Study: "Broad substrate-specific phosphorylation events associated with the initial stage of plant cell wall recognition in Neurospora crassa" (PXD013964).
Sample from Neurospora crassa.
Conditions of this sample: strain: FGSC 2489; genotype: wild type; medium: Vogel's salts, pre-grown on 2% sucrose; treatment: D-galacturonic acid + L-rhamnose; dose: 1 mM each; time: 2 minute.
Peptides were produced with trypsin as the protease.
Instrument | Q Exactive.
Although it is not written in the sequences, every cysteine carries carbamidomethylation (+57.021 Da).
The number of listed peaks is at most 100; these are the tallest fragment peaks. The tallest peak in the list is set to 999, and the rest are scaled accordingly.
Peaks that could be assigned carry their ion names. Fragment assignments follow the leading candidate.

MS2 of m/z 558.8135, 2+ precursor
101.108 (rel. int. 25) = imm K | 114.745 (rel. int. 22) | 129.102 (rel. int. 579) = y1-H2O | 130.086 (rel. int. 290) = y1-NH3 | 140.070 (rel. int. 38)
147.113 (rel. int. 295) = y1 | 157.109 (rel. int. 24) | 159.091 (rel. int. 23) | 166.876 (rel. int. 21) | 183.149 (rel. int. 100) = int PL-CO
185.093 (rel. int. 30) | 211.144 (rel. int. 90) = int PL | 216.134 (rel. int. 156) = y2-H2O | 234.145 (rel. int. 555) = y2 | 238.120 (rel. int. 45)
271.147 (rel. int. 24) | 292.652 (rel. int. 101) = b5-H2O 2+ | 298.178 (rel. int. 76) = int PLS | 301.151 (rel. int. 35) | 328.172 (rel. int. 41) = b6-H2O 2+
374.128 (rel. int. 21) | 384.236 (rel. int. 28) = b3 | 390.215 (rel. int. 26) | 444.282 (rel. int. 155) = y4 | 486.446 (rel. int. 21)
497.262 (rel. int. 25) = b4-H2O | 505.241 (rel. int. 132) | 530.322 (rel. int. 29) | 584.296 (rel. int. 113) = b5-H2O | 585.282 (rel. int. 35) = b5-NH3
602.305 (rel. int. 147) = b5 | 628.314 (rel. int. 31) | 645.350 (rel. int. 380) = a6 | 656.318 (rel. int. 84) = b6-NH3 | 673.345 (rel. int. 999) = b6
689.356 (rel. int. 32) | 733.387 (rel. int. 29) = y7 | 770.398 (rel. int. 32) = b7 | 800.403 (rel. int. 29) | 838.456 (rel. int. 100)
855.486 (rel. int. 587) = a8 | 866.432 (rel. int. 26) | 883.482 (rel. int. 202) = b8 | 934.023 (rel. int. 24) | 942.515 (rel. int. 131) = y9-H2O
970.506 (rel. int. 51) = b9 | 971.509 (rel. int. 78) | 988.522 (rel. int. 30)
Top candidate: RNIMSAPLSK 0.99
PTMs: none; Theoretical neutral mass: 1115.6121 Da; Precursor error: +0.3 ppm; Bond coverage: 6 of 9; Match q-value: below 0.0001; Organism: Neurospora crassa; Precursor neutral mass: 1115.612 Da